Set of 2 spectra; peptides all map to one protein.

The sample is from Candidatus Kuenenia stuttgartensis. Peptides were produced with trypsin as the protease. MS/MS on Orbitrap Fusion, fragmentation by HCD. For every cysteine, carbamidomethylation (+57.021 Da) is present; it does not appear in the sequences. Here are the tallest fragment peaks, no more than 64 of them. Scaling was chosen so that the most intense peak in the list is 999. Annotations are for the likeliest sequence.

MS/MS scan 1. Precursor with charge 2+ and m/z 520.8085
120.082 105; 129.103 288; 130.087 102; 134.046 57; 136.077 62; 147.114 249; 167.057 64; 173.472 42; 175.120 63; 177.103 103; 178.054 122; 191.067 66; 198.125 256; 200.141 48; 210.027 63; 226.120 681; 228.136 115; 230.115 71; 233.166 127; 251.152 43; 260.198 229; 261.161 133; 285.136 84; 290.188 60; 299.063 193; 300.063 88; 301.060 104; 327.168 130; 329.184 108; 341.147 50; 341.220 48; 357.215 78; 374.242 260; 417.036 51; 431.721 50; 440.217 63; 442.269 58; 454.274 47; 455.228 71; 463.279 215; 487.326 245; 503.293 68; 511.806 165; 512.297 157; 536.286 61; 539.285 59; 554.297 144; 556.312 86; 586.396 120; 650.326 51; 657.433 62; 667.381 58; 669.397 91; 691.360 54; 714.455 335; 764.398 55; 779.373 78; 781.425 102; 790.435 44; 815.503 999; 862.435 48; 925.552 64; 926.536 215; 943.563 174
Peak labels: [(147.114, "y1 +K"), (260.198, "y2 +I"), (374.242, "y3 +N"), (487.326, "y4 +I"), (586.396, "y5 +V"), (657.433, "y6 +A"), (714.455, "y7 +G"), (815.503, "y8 +T"), (943.563, "y9 +Q"), (226.120, "b2 +PQ"), (327.168, "b3 +T"), (455.228, "b5 +GA"), (554.297, "b6 +V"), (667.381, "b7 +I"), (781.425, "b8 +N"), (129.103, "y1-H2O"), (130.087, "y1-NH3"), (357.215, "y3-NH3"), (925.552, "y9-H2O"), (926.536, "y9-NH3"), (463.279, "y9-H2O++"), (536.286, "b6-H2O"), (764.398, "b8-NH3"), (198.125, "a2"), (511.806, "precursor-H2O++"), (512.297, "precursor-NH3++"), (200.141, "internal IN-CO"), (228.136, "internal IN"), (230.115, "internal QT"), (329.184, "internal TGAV"), (341.220, "internal INI")]
Top hit: PQTGAVINIK - 99%

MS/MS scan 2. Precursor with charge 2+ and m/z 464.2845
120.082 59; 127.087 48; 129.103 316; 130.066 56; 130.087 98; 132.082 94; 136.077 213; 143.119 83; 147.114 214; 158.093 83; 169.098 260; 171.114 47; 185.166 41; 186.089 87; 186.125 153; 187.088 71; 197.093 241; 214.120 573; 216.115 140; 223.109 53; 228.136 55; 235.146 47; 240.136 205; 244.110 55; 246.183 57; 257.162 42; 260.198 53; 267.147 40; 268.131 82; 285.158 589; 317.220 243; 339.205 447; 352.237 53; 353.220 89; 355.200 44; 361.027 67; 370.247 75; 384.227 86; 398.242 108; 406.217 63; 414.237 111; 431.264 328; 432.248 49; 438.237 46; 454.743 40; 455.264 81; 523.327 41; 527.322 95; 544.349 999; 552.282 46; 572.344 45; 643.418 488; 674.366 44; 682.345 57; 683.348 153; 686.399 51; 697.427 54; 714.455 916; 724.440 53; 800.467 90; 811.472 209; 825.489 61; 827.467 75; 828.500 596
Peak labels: [(147.114, "y1 +K"), (260.198, "y2 +I"), (317.220, "y3 +G"), (431.264, "y4 +N"), (544.349, "y5 +L"), (643.418, "y6 +V"), (714.455, "y7 +A"), (828.500, "y8 +N"), (214.120, "b2 +VN"), (285.158, "b3 +A"), (384.227, "b4 +V"), (129.103, "y1-H2O"), (130.087, "y1-NH3"), (414.237, "y4-NH3"), (527.322, "y5-NH3"), (697.427, "y7-NH3"), (811.472, "y8-NH3"), (197.093, "b2-NH3"), (267.147, "b3-H2O"), (268.131, "b3-NH3"), (186.125, "a2"), (257.162, "a3"), (143.119, "internal AV-CO"), (158.093, "internal NA-CO"), (171.114, "internal AV"), (186.089, "internal NA"), (228.136, "internal LN"), (398.242, "internal NAVL")]
Top hit: VNAVLNGIK - 99%

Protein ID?
DNA-binding protein HU-alpha (hup, Q1Q4Q2, Kuenenia stuttgartiensis).

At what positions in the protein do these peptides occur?
VNAVLNGIK (25-33), PQTGAVINIK (63-72).

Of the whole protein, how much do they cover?
19 of 103 residues (18%).